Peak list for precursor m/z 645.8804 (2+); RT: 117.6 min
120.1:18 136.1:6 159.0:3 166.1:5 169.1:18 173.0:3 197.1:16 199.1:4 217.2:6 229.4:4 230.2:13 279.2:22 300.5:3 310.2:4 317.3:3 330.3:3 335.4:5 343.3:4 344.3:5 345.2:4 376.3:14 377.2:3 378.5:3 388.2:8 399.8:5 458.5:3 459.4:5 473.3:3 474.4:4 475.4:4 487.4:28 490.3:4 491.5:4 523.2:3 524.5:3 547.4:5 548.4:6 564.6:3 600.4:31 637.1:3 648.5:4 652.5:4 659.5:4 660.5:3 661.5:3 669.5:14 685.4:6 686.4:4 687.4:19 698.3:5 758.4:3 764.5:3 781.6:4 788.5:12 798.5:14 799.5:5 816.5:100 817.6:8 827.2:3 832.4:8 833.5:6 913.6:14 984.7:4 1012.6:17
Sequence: (+229.16)-SAVLSEPVLF
Probability: 0.99
Molecular formula: C58[13C]4H100N11[15N]O17
Precursor mass error: +2.2 ppm
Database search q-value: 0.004
From protein: Oxaloacetate tautomerase FAHD1, mitochondrial (FAHD1, Q6P587)
Location: 33-42
Precursor neutral mass: 1289.746 Da
Specificity: one end was not made by the enzyme
Order not fixed by the main ion series: none
Peak annotations:
166.1	y1
279.2	y2
475.4	y4
317.3	b1
388.2	b2
487.4	b3
600.4	b4
687.4	b5
816.5	b6
913.6	b7
1012.6	b8
669.5	b5-H2O
798.5	b6-H2O
459.4	a3
659.5	a5
788.5	a6
120.1	Imm-F
799.5	b6-H2O M+1
817.6	b6 M+1

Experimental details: Species sampled: Homo sapiens. Proteins were digested with trypsin. MS/MS on Orbitrap Fusion, fragmentation by HCD. Fragment tolerance: 0.5 m/z.